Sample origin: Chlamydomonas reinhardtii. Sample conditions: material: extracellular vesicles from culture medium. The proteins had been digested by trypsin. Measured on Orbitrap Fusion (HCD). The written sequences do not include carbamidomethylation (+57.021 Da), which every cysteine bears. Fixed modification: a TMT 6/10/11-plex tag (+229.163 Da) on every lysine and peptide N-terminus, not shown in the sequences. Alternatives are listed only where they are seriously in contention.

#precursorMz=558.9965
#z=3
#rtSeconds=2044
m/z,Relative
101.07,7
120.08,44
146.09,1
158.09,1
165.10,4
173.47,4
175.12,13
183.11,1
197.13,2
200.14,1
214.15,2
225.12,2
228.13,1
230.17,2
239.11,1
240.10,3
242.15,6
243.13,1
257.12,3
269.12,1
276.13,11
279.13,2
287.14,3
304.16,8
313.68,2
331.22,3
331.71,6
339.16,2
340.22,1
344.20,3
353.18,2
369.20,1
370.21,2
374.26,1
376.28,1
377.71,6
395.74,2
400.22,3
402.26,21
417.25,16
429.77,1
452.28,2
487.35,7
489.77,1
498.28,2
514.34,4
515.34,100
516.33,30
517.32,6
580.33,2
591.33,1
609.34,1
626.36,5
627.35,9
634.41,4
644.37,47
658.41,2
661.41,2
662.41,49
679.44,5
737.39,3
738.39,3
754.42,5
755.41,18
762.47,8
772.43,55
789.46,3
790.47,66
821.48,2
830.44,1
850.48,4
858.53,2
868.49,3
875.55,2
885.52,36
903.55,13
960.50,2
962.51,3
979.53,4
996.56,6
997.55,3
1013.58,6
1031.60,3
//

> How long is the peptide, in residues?
Number of residues: 12.

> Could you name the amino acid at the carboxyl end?
Residue: arginine (R).

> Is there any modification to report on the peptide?
No modifications to list.

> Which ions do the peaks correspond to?
175.12,y1
304.16,y2
417.25,y3
644.37,y5
772.43,y6
885.52,y7
1013.58,y8
331.22,b1
402.26,b2
515.34,b3
662.41,b4
790.47,b5
903.55,b6
158.09,y1-NH3
287.14,y2-NH3
400.22,y3-NH3
626.36,y5-H2O
627.35,y5-NH3
313.68,y5-H2O++
754.42,y6-H2O
755.41,y6-NH3
377.71,y6-H2O++
868.49,y7-NH3
996.56,y8-NH3
498.28,y8-H2O++
374.26,a2
487.35,a3
634.41,a4
762.47,a5
875.55,a6
200.14,int(QV-CO)
214.15,int(QL-CO)
225.12,int(LE-H2O)
228.13,int(QV)
242.15,int(QL)
243.13,int(LE)
257.12,int(QQ)
276.13,int(FQ)
370.21,int(QLQ)
101.07,immonium Q
120.08,immonium F
230.17,cleaved tag

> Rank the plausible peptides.
TAIFQLQQVLER
Estimated confidence: near certain
Alternative assignments: none

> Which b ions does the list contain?
b1, b2, b3, b4, b5 and b6.

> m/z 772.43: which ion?
m/z 772.43 is identified as y6, representing the last 6 residues (QQVLER), charge 1+.